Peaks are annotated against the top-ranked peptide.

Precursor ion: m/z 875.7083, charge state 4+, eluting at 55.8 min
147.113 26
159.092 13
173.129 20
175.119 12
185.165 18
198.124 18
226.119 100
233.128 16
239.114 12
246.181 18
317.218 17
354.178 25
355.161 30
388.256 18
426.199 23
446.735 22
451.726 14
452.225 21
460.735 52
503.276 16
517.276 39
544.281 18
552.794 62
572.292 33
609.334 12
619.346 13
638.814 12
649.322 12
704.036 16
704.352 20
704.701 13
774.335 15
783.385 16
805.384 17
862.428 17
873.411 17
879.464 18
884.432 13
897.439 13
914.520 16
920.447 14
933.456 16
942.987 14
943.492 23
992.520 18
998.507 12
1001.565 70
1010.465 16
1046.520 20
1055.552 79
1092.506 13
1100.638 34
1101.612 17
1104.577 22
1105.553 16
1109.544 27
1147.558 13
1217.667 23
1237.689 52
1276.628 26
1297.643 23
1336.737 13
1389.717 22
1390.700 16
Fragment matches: 147.113 y1, 246.181 y2, 317.218 y3, 388.256 y4, 914.520 y10, 1001.565 y11, 1100.638 y12, 1237.689 y13, 619.346 y13++, 942.987 y19++, 1055.552 y21++, 704.036 y21+++, 1092.506 b10, 1276.628 b12, 638.814 b12++, 1389.717 b13, 1046.520 b19++, 862.428 b24+++, 998.507 y20-NH3++, 354.178 int(PQQ), 355.161 int(PQE), 426.199 int(PQEA), 943.492 y19++ M+1
Matches:
  GDPQQQSITHIAIPQEAYNAVHVSGSPTALAAVK with an M+1 precursor, 0.90
Modifications: none
Formula: C153H244N44O50
Monoisotopic mass: 3497.7903 Da
Explained intensity: 40%
Protein: Transcriptional regulator QRICH1 (QRICH1, Q2TAL8)
Position in protein: 320-353
Order not fixed by the main ion series: G1-H10, I11-A12, P14-Q15, E16-N19, A20-V21, G25-L30

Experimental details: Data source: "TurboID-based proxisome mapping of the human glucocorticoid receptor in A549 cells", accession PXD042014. Species sampled: Homo sapiens. Sample details: strain: A549; material: cells; extract: streptavidin pull-down of biotinylated proteins. Enzymatic digestion was performed using trypsin. Acquisition: HCD on Q Exactive HF.